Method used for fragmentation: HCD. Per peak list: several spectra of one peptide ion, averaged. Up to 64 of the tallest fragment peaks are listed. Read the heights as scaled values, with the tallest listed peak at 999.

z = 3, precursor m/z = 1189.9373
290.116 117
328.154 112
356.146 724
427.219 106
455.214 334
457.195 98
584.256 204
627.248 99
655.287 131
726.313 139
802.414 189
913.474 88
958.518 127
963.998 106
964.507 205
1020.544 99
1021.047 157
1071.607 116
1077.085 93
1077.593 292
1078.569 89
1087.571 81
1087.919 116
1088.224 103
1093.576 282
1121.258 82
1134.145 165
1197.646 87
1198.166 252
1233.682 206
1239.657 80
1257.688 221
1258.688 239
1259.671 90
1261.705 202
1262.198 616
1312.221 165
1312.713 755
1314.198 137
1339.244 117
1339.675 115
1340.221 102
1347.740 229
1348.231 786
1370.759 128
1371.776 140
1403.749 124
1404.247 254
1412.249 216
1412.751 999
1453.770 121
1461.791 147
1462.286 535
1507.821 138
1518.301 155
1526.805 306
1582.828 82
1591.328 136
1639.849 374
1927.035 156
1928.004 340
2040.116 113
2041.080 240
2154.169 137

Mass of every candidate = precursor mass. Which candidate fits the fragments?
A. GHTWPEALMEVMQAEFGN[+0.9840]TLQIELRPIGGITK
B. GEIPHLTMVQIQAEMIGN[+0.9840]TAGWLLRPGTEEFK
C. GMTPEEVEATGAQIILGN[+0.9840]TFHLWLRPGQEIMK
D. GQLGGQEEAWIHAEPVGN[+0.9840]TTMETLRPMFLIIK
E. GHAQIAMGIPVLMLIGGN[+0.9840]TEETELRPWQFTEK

C, peptide GMTPEEVEATGAQIILGN[+0.9840]TFHLWLRPGQEIMK. The b and y ion matches total 1 for A, 1 for B, 24 for C, 0 for D and 0 for E.

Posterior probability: 99%
Peaks accounted for: 1412.751 is y(25)++, 1348.231 is y(24)++, 1312.713 is y(23)++, 356.146 is PEE internal, 1262.198 is y(22)++, 1462.286 is y(26)++, 1639.849 is y(29)++, 1928.004 is y(16), 455.214 is PEEV internal, 1526.805 is y(27)++, 1077.593 is y(18)++, 1093.576 is y(29)+++, 1404.247 is y(25)-NH3++, 1198.166 is y(20)++, 2041.080 is y(17), 1258.688 is y(10) M+1, 1257.688 is y(10), 1233.682 is y(21)++, 964.507 is y(16)++, 584.256 is PEEVE internal, 802.414 is y(7), 1134.145 is y(19)++, 1021.047 is y(17)++, 1518.301 is y(27)-NH3++, 1371.776 is y(11) M+1, 726.313 is b(7)-H2O, 1507.821 is y(12), 2154.169 is y(18), 1591.328 is y(28)++, 1370.759 is y(11), 958.518 is y(8), 1403.749 is y(25)-H2O++, 1453.770 is y(26)-NH3++, 1339.244 is y(24)-H2O++, 290.116 is b(3), 1071.607 is y(9), 328.154 is TPE internal, 627.248 is b(6)-H2O, 457.195 is TPEE internal, 1259.671 is y(10) M+2, 1582.828 is y(28)-NH3++, 1239.657 is y(10)-H2O